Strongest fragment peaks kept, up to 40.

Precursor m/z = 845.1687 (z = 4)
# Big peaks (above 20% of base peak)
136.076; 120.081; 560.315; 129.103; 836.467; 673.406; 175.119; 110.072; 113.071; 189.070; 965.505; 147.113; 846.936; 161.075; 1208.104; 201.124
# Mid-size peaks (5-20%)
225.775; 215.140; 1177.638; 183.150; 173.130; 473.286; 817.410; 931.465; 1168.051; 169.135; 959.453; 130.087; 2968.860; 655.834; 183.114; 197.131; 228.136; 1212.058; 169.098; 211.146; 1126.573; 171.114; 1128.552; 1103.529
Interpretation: GMVDTLFQAPTGTGTHHAVLQSYEYISQGLR
Match probability: 90%
Formula: C149H229N41O47S
Precursor error: -1.6 ppm
Explained intensity: 62%
Bond coverage: 9 of 30
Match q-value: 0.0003
Observed mass: 3376.646 Da
Residues whose order the peaks leave open: G1-M2, V3-A9, P10-S22, Q28-L30
Fragment annotation: 175.119 = y1 +R | 473.286 = y4 +QGL | 560.315 = y5 +S | 673.406 = y6 +I | 836.467 = y7 +Y | 965.505 = y8 +E | 1128.552 = y9 +Y | 1208.104 = y22^2+ | 189.070 = b2 +GM | 161.075 = a2 | 169.098 = int(AP) | 171.114 = int(AV) | 173.130 = int(IS-28) | 183.114 = int(IS-18) | 197.131 = int(TL-18) | 201.124 = int(IS) | 215.140 = int(TL) | 110.072 = immonium H | 120.081 = immonium F | 136.076 = immonium Y

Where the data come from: Enzyme: trypsin. Ions fragmented via HCD.